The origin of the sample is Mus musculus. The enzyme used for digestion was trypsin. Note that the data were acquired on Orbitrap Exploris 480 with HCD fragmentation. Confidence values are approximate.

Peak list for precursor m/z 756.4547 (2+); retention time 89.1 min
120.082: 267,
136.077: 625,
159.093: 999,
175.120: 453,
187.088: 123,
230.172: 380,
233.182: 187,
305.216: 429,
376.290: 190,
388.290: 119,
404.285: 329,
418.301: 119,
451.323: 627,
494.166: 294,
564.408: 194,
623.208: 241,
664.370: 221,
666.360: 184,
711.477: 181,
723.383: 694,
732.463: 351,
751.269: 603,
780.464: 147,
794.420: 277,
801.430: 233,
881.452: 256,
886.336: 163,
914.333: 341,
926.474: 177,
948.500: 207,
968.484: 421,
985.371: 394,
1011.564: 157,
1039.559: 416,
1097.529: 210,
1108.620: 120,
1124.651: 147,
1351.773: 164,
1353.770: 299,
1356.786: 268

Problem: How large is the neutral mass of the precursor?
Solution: The value is 1510.895 Da, the product of (m/z − 1.00728) and 2.

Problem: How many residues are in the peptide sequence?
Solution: 7 residues long.

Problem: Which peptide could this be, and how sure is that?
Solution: [+304.2071]-VMEHFIK[+304.2071]
Certainty: confident

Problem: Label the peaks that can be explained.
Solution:
  120.08 imm. F
  305.22 intact tag
  376.29 a1
  404.29 b1
  451.32 y1
  564.41 y2
  664.37 b3
  711.48 y3
  801.43 b4
  948.50 b5
  1108.62 y6